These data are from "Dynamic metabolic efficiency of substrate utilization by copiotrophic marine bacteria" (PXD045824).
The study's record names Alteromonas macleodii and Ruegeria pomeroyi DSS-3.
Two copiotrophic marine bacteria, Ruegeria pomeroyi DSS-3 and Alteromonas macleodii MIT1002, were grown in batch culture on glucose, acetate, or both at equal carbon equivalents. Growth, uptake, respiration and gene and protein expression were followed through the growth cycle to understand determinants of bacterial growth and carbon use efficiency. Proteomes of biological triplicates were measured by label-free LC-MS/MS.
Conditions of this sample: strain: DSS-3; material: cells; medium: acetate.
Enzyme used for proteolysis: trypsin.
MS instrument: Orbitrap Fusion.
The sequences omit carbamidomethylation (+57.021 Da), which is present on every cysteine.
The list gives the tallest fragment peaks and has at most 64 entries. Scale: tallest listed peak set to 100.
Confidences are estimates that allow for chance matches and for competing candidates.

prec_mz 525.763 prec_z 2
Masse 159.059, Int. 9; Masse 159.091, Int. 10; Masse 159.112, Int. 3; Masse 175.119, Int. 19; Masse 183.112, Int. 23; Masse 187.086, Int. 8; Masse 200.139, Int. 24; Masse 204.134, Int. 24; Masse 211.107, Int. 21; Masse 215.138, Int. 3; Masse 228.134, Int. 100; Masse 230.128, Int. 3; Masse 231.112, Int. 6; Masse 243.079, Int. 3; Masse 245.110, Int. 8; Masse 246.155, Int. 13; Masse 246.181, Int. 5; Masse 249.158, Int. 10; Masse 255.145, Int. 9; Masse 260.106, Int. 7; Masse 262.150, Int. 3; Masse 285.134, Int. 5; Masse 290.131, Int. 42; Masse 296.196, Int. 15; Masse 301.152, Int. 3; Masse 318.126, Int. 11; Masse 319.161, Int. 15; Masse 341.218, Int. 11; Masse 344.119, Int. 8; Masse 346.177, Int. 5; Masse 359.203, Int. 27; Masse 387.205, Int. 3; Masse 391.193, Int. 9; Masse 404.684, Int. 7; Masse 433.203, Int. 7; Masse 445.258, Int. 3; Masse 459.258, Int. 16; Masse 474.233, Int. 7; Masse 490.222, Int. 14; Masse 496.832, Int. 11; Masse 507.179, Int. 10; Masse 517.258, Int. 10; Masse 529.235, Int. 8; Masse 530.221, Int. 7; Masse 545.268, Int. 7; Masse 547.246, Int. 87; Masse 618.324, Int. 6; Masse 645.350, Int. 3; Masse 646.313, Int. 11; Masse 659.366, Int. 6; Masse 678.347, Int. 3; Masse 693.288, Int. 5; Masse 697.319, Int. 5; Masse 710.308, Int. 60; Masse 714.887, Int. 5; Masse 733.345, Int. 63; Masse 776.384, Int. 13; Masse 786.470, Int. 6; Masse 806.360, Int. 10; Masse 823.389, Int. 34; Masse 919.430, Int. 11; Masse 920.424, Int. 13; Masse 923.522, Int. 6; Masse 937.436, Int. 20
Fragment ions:
204.134	y2
319.161	y3
433.203	y4
490.222	y5
547.246	y6
710.308	y7
823.389	y8
937.436	y9
228.134	b2
341.218	b3
618.324	b6
301.152	y3-H2O
529.235	y6-H2O
530.221	y6-NH3
693.288	y7-NH3
806.360	y8-NH3
919.430	y9-H2O
211.107	b2-NH3
200.139	a2
344.119	internal GGND
Best candidate: INLYGGNDGK (prob. 0.99)
Mods: none; Molecular formula: C45H71N13O16; Calculated mass: 1049.5142 Da; Share of listed intensity explained: 51%; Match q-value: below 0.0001; Taxon: Ruegeria pomeroyi; Precursor neutral mass: 1049.511 Da
Likely interfering peptide: MWSTADSPR/2 at m/z 525.74, with y1 175.119, b2 318.126, y3 359.203, y4 474.233, y5 545.268, y6 646.313, y7 733.345